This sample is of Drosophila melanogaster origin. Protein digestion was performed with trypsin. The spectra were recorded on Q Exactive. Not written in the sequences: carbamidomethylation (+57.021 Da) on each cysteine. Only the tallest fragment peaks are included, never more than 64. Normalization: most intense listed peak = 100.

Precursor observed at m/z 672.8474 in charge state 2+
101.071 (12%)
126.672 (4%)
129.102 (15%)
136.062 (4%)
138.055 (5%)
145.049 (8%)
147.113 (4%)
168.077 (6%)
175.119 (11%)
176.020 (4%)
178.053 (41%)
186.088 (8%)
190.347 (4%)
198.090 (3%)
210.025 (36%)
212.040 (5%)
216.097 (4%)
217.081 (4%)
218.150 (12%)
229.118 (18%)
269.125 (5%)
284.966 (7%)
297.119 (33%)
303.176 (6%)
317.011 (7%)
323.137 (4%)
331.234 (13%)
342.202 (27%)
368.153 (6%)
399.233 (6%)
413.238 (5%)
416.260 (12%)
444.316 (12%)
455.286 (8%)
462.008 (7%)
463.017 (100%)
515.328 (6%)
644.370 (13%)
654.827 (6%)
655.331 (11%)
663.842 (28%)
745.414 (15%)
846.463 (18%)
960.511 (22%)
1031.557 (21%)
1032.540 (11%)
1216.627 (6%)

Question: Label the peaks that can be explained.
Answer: a1 101.071; b2-H2O 168.077; y1 175.119; b2 186.088; b3-NH3 297.119; y2 303.176; internal EVL 342.202; b4-NH3 368.153; y3-NH3 399.233; y3 416.260; y4 515.328; y5 644.370; p-H2O²⁺ 663.842; y6 745.414; y7 846.463; y8 960.511; y9 1031.557; y11 1216.627

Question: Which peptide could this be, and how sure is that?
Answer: QGQANTTEVLQR, 0.99

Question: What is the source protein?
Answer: GH06923p (Reps, Q8MQS4), residues 824 to 835.

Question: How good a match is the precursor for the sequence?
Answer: Expected m/z 672.8469; deviation +0.7 ppm.